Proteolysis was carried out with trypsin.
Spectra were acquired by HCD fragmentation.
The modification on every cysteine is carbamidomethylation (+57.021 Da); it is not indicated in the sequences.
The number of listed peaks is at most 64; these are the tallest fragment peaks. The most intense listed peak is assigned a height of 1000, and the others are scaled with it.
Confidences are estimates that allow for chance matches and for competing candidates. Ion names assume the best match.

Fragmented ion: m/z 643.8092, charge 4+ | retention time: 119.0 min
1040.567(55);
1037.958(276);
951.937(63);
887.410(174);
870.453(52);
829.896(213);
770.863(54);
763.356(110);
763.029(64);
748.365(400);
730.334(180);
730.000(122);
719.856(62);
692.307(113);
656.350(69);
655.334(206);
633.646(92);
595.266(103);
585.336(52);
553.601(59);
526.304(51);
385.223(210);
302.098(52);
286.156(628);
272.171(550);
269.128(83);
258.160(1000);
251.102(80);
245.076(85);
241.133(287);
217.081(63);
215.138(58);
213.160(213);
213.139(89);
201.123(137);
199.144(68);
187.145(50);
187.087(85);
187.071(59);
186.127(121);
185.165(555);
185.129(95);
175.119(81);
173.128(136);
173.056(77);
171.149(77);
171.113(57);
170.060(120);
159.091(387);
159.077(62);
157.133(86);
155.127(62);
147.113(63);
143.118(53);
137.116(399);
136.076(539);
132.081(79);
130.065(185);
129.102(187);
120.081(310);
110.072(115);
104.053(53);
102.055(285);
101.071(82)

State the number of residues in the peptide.
A total of 23 residues.

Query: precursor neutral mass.
2571.208 Da = 4 × (m/z − 1.00728).

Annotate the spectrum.
y1 (175.119), y2 (272.171), y5 (585.336), y12(2+) (655.334), y13(2+) (719.856), y14(2+) (748.365), y15(2+) (829.896), y15(3+) (553.601), y16(2+) (887.410), y17(2+) (951.937), y19(2+) (1037.958), y19(3+) (692.307), y20(3+) (730.000), y21(3+) (763.029), b2 (286.156), b3 (385.223), a2 (258.160), int IG-CO (143.118), int AL-CO (157.133), int GE-CO (159.077), int IG (171.113), int VV-CO (171.149), int GD (173.056), int AL (185.129), int VI-CO (185.165), int GE (187.071), int VV (199.144), int VI (213.160), int DE-CO (217.081), int DE (245.076), int GDE (302.098), imm E (102.055), imm H (110.072), imm Y (136.076), imm W (159.091), y20(3+)+i (730.334), y21(3+)+i (763.356)

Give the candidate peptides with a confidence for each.
WVVIGDEN[Deamidated]YGEGSSREHAALEPR
Reliability: 99%
Lower-ranked matches: none

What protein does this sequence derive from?
Aconitate hydratase, mitochondrial (ACO2, Q99798), residues 657 to 679.